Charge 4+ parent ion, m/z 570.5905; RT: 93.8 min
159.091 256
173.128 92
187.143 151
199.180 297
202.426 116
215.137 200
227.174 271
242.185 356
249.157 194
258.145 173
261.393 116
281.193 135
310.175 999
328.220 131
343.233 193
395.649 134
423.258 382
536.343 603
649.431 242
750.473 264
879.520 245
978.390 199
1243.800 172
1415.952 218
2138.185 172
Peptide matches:
#1 LKTPAWYLKSIVETILIYK	strong
Chemical formula: C112H179N23O27 | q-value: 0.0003 | Taxon: Canis lupus | Observed mass: 2278.333 Da | Stretches of unproven order: L1-K2, P4-V12, Y18-K19
Annotation:
310.175	y2
423.258	y3
536.343	y4
649.431	y5
750.473	y6
879.520	y7
242.185	b2
343.233	b3
187.143	int(TI-CO)
199.180	int(IL-CO)
215.137	int(TI)
227.174	int(IL)
328.220	int(TIL)
159.091	imm(W)

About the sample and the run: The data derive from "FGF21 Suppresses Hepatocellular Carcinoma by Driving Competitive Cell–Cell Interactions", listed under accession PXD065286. Source species: Canis lupus familiaris. MDCK cells with Tet-induced Scrib shRNA, biotin-switch assay, S-nitrosylated cysteines labelled with iodoTMT, anti-FLAG immunoprecipitation of ASK1, tryptic digestion, LC-MS/MS on Q Exactive. The sample: strain: MDCK; material: cells; genotype: FLAG-tagged ASK1 stable expression with tetracycline-inducible Scrib shRNA; extract: biotin switch, anti-FLAG immunoprecipitation of ASK1, trypsin digest. Protease used: trypsin. Instrument | Q Exactive.